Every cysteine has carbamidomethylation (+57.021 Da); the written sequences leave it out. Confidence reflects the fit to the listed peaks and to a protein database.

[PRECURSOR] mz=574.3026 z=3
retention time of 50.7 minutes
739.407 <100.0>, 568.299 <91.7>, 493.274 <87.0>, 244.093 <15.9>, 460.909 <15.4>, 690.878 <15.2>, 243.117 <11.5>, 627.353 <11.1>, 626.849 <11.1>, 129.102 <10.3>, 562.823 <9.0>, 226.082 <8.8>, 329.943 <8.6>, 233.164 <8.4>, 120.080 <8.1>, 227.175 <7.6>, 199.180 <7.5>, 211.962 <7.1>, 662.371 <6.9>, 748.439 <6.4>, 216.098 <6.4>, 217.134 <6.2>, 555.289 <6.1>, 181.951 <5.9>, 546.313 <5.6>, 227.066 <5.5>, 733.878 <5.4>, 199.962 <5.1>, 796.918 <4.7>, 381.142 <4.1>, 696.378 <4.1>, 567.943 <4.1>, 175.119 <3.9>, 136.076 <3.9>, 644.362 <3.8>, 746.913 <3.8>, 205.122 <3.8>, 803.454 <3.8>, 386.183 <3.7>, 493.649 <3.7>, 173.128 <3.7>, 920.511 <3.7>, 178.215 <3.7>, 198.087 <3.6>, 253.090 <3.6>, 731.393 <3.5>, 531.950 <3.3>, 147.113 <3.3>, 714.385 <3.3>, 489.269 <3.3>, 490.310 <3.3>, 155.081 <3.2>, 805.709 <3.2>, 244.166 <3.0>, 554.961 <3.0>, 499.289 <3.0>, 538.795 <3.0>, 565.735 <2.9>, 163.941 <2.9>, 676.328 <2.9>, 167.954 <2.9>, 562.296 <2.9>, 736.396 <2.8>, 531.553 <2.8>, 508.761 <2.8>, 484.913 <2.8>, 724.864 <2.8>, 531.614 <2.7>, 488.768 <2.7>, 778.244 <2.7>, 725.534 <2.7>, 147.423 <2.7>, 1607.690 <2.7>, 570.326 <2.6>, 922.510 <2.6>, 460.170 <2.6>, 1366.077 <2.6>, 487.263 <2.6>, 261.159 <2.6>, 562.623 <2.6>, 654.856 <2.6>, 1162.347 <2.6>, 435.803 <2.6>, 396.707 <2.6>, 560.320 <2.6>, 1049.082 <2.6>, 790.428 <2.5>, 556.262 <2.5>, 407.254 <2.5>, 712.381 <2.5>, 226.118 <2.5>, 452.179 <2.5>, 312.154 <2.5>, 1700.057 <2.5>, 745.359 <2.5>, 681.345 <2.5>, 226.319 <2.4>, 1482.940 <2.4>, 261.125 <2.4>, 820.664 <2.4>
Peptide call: QDPGAQSFFLWLRR
Confidence in the match: 0.99
Theoretical neutral mass: 1719.8845 Da | Intensity explained: 59% | Bond coverage: 7 of 13
Annotation: imm(F) at 120.080 | PG internal at 155.081 | y1 at 175.119 | a2 at 216.098 | b2-H2O at 226.082 | PGA internal at 226.118 | b2-NH3 at 227.066 | FL-CO internal at 233.164 | b2 at 244.093 | FL internal at 261.159 | b4-NH3 at 381.142 | b5-NH3 at 452.179 | y12+++ at 493.274 | y13+++ at 531.614 | y13+++ isotope at 531.950 | FLWL internal at 560.320 | y8++ at 562.823 | precursor-H2O+++ at 568.299 | y9++ at 626.849 | y9++ isotope at 627.353 | y10++ at 662.371 | y11++ at 690.878 | y12++ at 739.407 | y13++ at 796.918

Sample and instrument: The sample: run type: standard. Which fragmentation method? HCD. Sample: chemically synthesised peptides.